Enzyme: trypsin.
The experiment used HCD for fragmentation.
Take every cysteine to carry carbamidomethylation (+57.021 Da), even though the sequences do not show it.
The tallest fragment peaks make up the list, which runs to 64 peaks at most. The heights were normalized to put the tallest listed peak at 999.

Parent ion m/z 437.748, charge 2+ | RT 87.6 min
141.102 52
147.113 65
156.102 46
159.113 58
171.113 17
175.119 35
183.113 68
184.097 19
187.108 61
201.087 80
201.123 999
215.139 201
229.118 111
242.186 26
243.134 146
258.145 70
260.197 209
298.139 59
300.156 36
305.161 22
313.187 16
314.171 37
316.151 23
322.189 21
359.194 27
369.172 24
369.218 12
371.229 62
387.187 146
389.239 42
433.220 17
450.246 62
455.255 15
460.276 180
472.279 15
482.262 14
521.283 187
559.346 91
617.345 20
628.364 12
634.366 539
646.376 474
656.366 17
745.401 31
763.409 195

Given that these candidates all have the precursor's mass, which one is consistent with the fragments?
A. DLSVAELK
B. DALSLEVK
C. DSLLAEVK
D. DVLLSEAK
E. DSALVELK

A, DLSVAELK. b and y ions with a match: 8 for A, 3 for B, 3 for C, 1 for D and 4 for E.

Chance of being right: 99%
Fragment ions:
201.12,a2
646.38,y6
260.20,y2
215.14,int. EL-CO
460.28,y4
243.13,int. EL
387.19,int. SVAE
229.12,b2
559.35,y5
201.09,int. AE
258.15,int. SVA
147.11,y1
371.23,y3-H2O
187.11,int. SV
298.14,b3-H2O
159.11,int. SV-CO
389.24,y3
314.17,int. AEL
300.16,int. VAE
242.19,y2-H2O
316.15,b3
171.11,int. VA
628.36,y6-H2O